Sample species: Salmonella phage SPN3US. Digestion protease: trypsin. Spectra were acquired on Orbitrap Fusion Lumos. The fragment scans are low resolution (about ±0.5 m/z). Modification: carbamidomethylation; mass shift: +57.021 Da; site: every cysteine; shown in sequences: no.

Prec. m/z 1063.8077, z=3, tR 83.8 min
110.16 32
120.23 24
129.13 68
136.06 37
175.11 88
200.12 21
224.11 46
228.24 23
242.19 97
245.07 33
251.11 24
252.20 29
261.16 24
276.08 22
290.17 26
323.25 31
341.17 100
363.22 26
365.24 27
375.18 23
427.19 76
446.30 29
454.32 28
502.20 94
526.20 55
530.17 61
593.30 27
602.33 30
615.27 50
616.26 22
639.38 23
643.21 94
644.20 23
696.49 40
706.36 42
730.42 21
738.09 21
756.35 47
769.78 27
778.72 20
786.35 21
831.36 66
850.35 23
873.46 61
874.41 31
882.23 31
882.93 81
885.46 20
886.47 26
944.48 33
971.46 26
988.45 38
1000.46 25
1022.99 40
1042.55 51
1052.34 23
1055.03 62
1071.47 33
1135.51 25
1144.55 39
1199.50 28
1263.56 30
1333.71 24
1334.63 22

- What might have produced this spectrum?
  1) YDNHLLEDYTEEEFKQM(ox)DSFIVHDR [99%]

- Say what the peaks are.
  110.16  Imm-H
120.23  Imm-F
136.06  Imm-Y
175.11  y1
251.11  a2
261.16  b2-H2O
290.17  y2
375.18  b3-H2O
427.19  y3
526.20  y4
530.17  b4
639.38  y5
643.21  b5
644.20  b5 M+1
696.49  y11^2
756.35  b6
769.78  y12^2
786.35  y6
873.46  y7
874.41  y7 M+1
885.46  b7
971.46  y8-NH3 or y23^3
988.45  y8
1000.46  b8
1135.51  y9
1263.56  y10

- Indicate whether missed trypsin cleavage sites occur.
  Yes: after K15 (1 in all).

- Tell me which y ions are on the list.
  y1, y2, y3, y4, y5, y6, y7, y8, y9, y10, y11 and y12.

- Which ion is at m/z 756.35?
  m/z 756.35, ion b6, the first 6 residues (YDNHLL), charge 1+.